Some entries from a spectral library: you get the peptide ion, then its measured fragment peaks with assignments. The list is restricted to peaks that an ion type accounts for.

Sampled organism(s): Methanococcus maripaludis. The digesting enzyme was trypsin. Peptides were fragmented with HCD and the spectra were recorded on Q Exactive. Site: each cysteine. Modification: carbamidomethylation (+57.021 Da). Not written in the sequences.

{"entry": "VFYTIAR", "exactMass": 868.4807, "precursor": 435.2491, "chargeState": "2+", "productMz": [72.082,86.097,112.087,120.081,136.076,158.093,175.119,197.129,215.140,219.150,237.124,246.157,247.108,247.145,265.119,283.145,303.175,311.140,312.179,342.214,359.241,376.708,412.188,442.278,443.263,460.289,605.342,606.327,623.353,770.421], "I": [100.0,15.4,2.0,91.7,18.1,3.9,26.2,6.7,7.4,76.9,2.8,4.9,2.2,18.3,4.1,6.1,1.4,1.5,1.8,3.4,9.5,2.2,1.7,1.6,1.5,31.8,5.4,2.8,71.3,10.9], "assignment": ["imm V","imm L/I","imm R-NH3","imm F","imm Y","y1-NH3","y1","internal-TI-H2O","internal-TI","a2","internal-YT-CO","y2","internal-YT-H2O","b2","internal-YT","internal-FY-CO","y5-H2O++","internal-FY","y5++","y3-NH3","y3","y6-H2O++","internal-FYT","y4-H2O","y4-NH3","y4","y5-H2O","b5-H2O","y5","y6"]}
How sure: 99%

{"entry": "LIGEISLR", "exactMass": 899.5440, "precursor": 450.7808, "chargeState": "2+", "productMz": [86.097,102.056,158.093,175.119,199.181,201.124,227.176,271.176,284.197,288.204,300.156,358.210,375.236,387.188,488.320,617.363,656.372,657.360,674.385,787.468], "I": [100.0,1.2,1.5,9.8,61.6,1.8,9.5,1.8,1.7,1.2,2.3,3.2,4.2,1.1,12.3,3.4,1.8,1.3,68.0,5.0], "assignment": ["imm L/I","imm E","y1-NH3","y1","a2","internal-IS","b2","y2-NH3","b3","y2","internal-IGE","y3-NH3","y3","internal-GEIS","y4","y5","y6-H2O","y6-NH3","y6","y7"]}
How sure: 99%

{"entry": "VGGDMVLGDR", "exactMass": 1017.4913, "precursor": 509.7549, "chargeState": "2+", "productMz": [72.082,86.097,104.054,112.087,129.103,157.098,158.093,175.119,203.122,214.119,230.078,231.117,304.097,329.146,330.141,347.168,361.118,432.192,443.226,460.192,460.252,559.321,690.362,805.389,862.411,919.432], "I": [100.0,32.2,8.1,2.0,10.5,26.0,3.4,26.5,7.8,5.6,5.7,4.2,3.1,9.9,2.2,18.4,5.4,3.5,3.5,6.8,37.4,28.8,26.2,7.3,19.4,41.9], "assignment": ["imm V","imm L/I","imm M","imm R-NH3","a2","b2","y1-NH3","y1","internal-MV-CO","b3","internal-GGD","internal-MV","internal-GDM","b4","y3-NH3","y3","internal-GGDM","a5","y4-NH3","b5","y4","y5","y6","y7","y8","y9"]}
How sure: 99%

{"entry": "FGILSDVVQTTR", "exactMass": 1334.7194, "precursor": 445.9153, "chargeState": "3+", "productMz": [101.072,120.081,158.093,175.119,205.098,244.135,259.141,276.168,302.135,316.151,318.182,360.189,377.216,403.272,431.268,487.262,488.248,505.274,586.336,604.341,615.312,633.326,703.407,818.441], "I": [7.8,17.7,5.9,18.1,4.1,15.6,4.1,9.8,3.2,6.8,23.0,5.9,38.8,6.2,4.7,19.2,21.3,100.0,4.1,32.4,6.8,12.5,5.1,4.0], "assignment": ["imm Q","imm F","y1-NH3","y1","b2","y4-H2O++","y2-NH3","y2","internal-SDV","internal-LSD","b3","y3-NH3","y3","a4","b4","y4-H2O","y4-NH3","y4","y5-H2O","y5","b6-H2O","b6","y6","y7"]}
How sure: 99%